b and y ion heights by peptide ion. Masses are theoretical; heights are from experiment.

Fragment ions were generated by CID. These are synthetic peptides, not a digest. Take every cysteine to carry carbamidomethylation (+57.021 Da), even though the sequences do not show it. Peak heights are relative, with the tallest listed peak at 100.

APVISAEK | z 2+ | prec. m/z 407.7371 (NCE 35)
169.097/13 = b2
268.166/10 = b3
323.692/8 = y6++
347.193/2 = y3
372.219/100 = y7++
381.250/6 = b4
434.225/17 = y4
468.282/1 = b5
547.309/28 = y5
646.377/41 = y6
668.361/2 = b7
743.430/4 = y7

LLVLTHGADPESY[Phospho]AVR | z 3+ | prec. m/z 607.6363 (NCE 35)
227.175/10 = b2
274.187/1 = y2
326.244/3 = b3
338.147/3 = y5++
345.224/1 = y3
439.328/1 = b4
451.194/56 = y7++
460.764/4 = b9++
508.708/13 = y8++
572.737/1 = y10++
573.811/6 = b11++
588.254/4 = y4
641.267/2 = y11++
675.286/8 = y5
691.790/8 = y12++
748.332/23 = y13++
774.361/2 = b14++
797.867/100 = y14++
804.329/1 = y6
805.493/7 = b8
823.895/2 = b15++
854.409/5 = y15++
901.382/6 = y7
920.520/24 = b9
1016.408/1 = y8
1146.615/1 = b11

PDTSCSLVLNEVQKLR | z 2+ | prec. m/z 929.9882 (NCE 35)
288.203/3 = y2
314.135/7 = b3
401.167/4 = b4
416.298/8 = y3
500.301/1 = y8++
544.357/11 = y4
549.835/1 = y9++
561.197/5 = b5
606.377/3 = y10++
643.425/21 = y5
648.229/6 = b6
649.893/4 = y11++
729.909/12 = y12++
761.313/9 = b7
772.468/19 = y6
773.424/11 = y13++
786.390/5 = b14++
823.948/100 = y14++
842.932/12 = b15++
860.382/15 = b8
881.462/14 = y15++
886.510/66 = y7
973.466/7 = b9
999.595/97 = y8
1087.509/6 = b10
1098.663/61 = y9
1211.747/25 = y10
1216.551/8 = b11
1298.779/39 = y11
1315.620/4 = b12
1443.678/3 = b13
1458.810/8 = y12
1545.842/4 = y13
1571.773/5 = b14
1684.857/11 = b15
1761.916/2 = y15

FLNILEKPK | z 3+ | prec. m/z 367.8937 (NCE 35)
147.113/3 = y1
186.634/7 = y3++
244.166/4 = y2
251.155/3 = y4++
261.160/26 = b2
307.697/6 = y5++
372.261/8 = y3
375.203/5 = b3
421.261/100 = y7++
429.758/33 = b7++
478.284/72 = b8++
488.287/20 = b4
501.303/21 = y4
601.371/5 = b5
614.387/31 = y5
727.471/2 = y6

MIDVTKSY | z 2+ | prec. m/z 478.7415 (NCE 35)
182.081/6 = y1
245.132/27 = b2
269.113/6 = y2
360.159/11 = b3
388.205/5 = b7++
397.208/5 = y3
413.221/2 = y7++
459.227/7 = b4
498.256/17 = y4
560.275/4 = b5
597.324/11 = y5
688.370/5 = b6
712.351/100 = y6
775.402/8 = b7
825.435/7 = y7

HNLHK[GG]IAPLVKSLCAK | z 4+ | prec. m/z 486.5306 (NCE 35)
147.113/2 = y1
183.100/7 = b3++
218.150/4 = y2
252.109/18 = b2
286.496/1 = b6+++
289.652/2 = y5++
310.175/5 = b7+++
339.204/2 = y9+++
342.526/4 = b8+++
353.699/17 = y6++
365.193/11 = b3
372.699/36 = b5++
378.181/12 = y3
380.221/7 = b9+++
400.578/4 = y11+++
403.234/3 = y7++
413.244/7 = b10+++
429.241/32 = b6++
455.942/8 = b11+++
459.776/9 = y8++
464.759/27 = b7++
481.290/1 = y12+++
491.265/8 = y4
502.252/20 = b4
508.302/28 = y9++
513.286/11 = b8++
522.647/5 = b13+++
526.976/25 = y13+++
543.821/27 = y10++
564.671/17 = y14+++
569.828/49 = b9++
575.991/4 = b14+++
578.297/100 = y5
599.670/7 = b15+++
600.363/42 = y11++
602.685/56 = y15+++
619.362/72 = b10++
683.409/3 = b11++
706.392/32 = y6
721.432/29 = y12++
726.925/2 = b12++
744.390/4 = b5
789.961/3 = y13++
805.460/6 = y7
857.474/5 = b6
928.511/8 = b7
1015.597/3 = y9

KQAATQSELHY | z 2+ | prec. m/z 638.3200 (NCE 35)
257.161/3 = b2
319.140/26 = y2
328.198/3 = b3
399.235/5 = b4
432.224/17 = y3
439.206/5 = y7++
474.725/9 = y8++
479.254/2 = b9++
500.283/6 = b5
547.783/100 = b10++
561.267/6 = y4
574.273/11 = y10++
628.341/10 = b6
648.299/15 = y5
715.373/3 = b7
776.357/10 = y6
844.416/28 = b8
877.405/25 = y7
948.442/21 = y8
957.500/75 = b9
1019.479/60 = y9
1094.559/2 = b10
1147.538/30 = y10

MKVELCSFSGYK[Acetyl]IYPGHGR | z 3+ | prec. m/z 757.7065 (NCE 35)
232.140/1 = y2
244.631/7 = b4++
260.143/10 = b2
262.140/9 = y5++
301.173/3 = b5++
343.672/37 = y6++
359.211/7 = b3
369.199/6 = y3
381.188/3 = b6++
400.214/2 = y7++
424.704/4 = b7++
426.221/9 = y4
485.267/8 = y8++
488.254/12 = b4
498.238/7 = b8++
523.274/88 = y5
541.754/6 = b9++
566.799/7 = y9++
570.265/12 = b10++
595.309/8 = y10++
601.338/16 = b5
638.825/16 = y11++
651.797/11 = b11++
686.337/73 = y6
712.359/13 = y12++
736.849/34 = b12++
793.391/14 = b13++
799.421/46 = y7
835.891/25 = y14++
848.400/7 = b7
874.923/10 = b14++
892.433/29 = y15++
923.449/7 = b15++
951.960/5 = b16++
956.954/19 = y16++
969.526/25 = y8
995.469/8 = b8
1006.488/100 = y17++
1020.490/15 = b17++
1049.000/7 = b18++
1070.536/8 = y18++
1082.501/9 = b9
1132.590/2 = y9
1139.522/7 = b10
1189.611/5 = y10
1276.643/1 = y11
1302.586/6 = b11
1472.691/4 = b12
1585.775/4 = b13
1670.774/1 = y14
1748.839/1 = b14

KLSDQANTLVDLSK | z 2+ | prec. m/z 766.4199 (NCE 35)
234.145/14 = y2
242.186/6 = b2
329.218/8 = b3
347.229/39 = y3
379.196/1 = b7++
429.719/5 = b8++
444.245/62 = b4
445.253/15 = y8++
462.256/54 = y4
480.772/2 = y9++
486.261/3 = b9++
535.796/5 = b10++
544.801/2 = y10++
561.324/29 = y5
572.304/6 = b5
593.309/10 = b11++
602.314/2 = y11++
643.341/13 = b6
645.830/5 = y12++
649.851/4 = b12++
674.408/21 = y6
693.367/12 = b13++
702.372/10 = y13++
757.384/100 = b7
775.456/16 = y7
858.432/15 = b8
889.499/42 = y8
960.536/48 = y9
971.516/26 = b9
1070.584/56 = b10
1088.595/84 = y10
1185.611/79 = b11
1203.622/19 = y11
1290.654/80 = y12
1298.695/32 = b12
1385.727/18 = b13
1403.738/38 = y13

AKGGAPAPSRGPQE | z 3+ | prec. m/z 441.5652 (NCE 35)
129.084/2 = b3++
148.060/16 = y1
200.139/2 = b2
241.640/19 = b6++
277.158/33 = b7++
314.182/1 = b4
325.685/4 = b8++
369.201/3 = b9++
373.172/4 = y3
385.693/100 = y7++
421.212/7 = y8++
430.193/71 = y4
447.251/7 = b10++
469.738/2 = y9++
475.762/9 = b11++
482.272/6 = b6
524.288/3 = b12++
533.767/1 = y11++
553.309/72 = b7
562.278/3 = y12++
586.294/3 = y5
588.318/46 = b13++
673.326/5 = y6
770.379/18 = y7

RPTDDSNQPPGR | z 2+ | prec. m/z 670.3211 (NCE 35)
254.161/6 = b2
329.193/1 = y3
355.209/3 = b3
393.672/1 = b7++
426.246/28 = y4
457.702/5 = b8++
470.236/60 = b4
554.305/3 = y5
585.263/79 = b5
592.271/9 = y11++
755.379/100 = y7
786.338/10 = b7
870.406/73 = y8
914.396/38 = b8
985.433/9 = y9
1011.449/3 = b9
1086.481/12 = y10
1165.523/5 = b11
1183.534/24 = y11

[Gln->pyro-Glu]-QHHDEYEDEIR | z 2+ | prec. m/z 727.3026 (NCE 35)
249.098/5 = b2
288.203/24 = y2
386.157/21 = b3
417.246/21 = y3
501.184/28 = b4
532.273/17 = y4
583.705/1 = b9++
603.257/100 = y9++
630.227/32 = b5
661.315/20 = y5
671.787/1 = y10++
793.290/14 = b6
824.378/45 = y6
922.333/15 = b7
953.421/36 = y7
1037.359/23 = b8
1068.448/64 = y8
1166.402/23 = b9
1205.507/18 = y9
1279.486/7 = b10

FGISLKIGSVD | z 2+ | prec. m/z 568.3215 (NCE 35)
205.097/8 = b2
233.113/6 = y2
318.181/15 = b3
320.145/4 = y3
366.219/2 = y7++
377.167/6 = y4
405.213/12 = b4
408.753/1 = b8++
409.735/3 = y8++
452.269/6 = b9++
466.277/25 = y9++
490.251/28 = y5
494.787/5 = y10++
501.803/43 = b10++
518.297/30 = b5
618.346/48 = y6
646.392/10 = b6
731.430/32 = y7
759.476/14 = b7
816.498/9 = b8
818.462/100 = y8
903.530/12 = b9
931.546/12 = y9
988.567/4 = y10
1002.598/5 = b10

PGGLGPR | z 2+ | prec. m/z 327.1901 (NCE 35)
155.081/22 = b2
175.119/13 = y1
212.103/17 = b3
250.153/3 = y5++
272.172/7 = y2
382.208/5 = b5
442.277/11 = y4
499.299/56 = y5
556.320/100 = y6